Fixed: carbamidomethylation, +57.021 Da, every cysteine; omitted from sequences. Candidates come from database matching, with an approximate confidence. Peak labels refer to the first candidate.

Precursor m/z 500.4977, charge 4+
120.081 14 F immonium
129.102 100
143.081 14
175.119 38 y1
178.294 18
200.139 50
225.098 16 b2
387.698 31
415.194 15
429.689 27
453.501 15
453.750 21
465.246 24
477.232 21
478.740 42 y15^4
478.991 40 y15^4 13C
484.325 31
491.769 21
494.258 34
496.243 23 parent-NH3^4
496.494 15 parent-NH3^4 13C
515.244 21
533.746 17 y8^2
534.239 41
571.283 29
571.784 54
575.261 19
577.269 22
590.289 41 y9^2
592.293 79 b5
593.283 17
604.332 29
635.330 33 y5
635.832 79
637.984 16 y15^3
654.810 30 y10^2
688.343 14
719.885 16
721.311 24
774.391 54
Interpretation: SHRPNVELCRDNAQFR
Reliability: 99%
Alternatives: none
Mods: only the fixed ones
Matched intensity: 32%
Bonds covered: 8 of 15
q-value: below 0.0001
Protein match: Tektin-4 (Tekt4, Q149S1)
Protein positions: 361-376
Organism: Mus musculus
Residues the ladder does not order: R3-N5, C9-D11, N12-F15

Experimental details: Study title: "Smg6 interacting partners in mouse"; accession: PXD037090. This one is from Mus musculus. Sample conditions: material: chromatoid body from testis; genotype: control (Smg6 floxed, Ngn3-Cre negative); extract: DDX4 immunoprecipitation (chromatoid body isolation). The sample was digested using trypsin. MS/MS on LTQ Orbitrap Elite, fragmentation by HCD.